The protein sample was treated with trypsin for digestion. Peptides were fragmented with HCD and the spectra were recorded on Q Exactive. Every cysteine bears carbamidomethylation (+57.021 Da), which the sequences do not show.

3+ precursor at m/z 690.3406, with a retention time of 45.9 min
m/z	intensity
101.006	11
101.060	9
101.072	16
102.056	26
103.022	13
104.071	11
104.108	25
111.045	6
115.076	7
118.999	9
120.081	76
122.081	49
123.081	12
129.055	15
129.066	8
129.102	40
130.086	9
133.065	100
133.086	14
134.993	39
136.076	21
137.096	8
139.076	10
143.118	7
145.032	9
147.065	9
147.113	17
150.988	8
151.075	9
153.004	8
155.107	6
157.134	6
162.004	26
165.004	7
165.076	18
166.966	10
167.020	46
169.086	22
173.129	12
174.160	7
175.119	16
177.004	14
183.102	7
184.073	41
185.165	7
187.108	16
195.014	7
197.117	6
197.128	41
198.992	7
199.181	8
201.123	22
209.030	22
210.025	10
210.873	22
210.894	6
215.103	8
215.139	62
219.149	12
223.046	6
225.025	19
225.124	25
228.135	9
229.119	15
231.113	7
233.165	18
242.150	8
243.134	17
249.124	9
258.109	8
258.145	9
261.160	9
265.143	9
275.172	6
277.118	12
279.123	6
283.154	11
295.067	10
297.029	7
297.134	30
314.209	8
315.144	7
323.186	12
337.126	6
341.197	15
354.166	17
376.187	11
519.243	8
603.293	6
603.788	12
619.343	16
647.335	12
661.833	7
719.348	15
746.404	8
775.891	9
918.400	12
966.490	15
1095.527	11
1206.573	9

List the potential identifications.
ELEFLDVQEGYVKDEQK (confidence 99%)

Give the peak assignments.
{"120.081": "immonium F", "215.139": "a2", "129.102": "y1-H2O", "102.056": "a1", "225.124": "b2-H2O", "136.076": "immonium Y", "243.134": "b2", "147.113": "y1", "354.166": "b3-H2O", "101.072": "immonium Q", "966.490": "y8", "719.348": "y12²⁺", "647.335": "y5", "603.788": "y10-NH3²⁺", "1095.527": "y9", "376.187": "int. FLD", "775.891": "b13²⁺", "1206.573": "y10-NH3", "258.145": "y2-NH3", "130.086": "y1-NH3", "746.404": "y6", "519.243": "b4", "661.833": "y11²⁺", "275.172": "y2", "603.293": "y10-H2O²⁺"}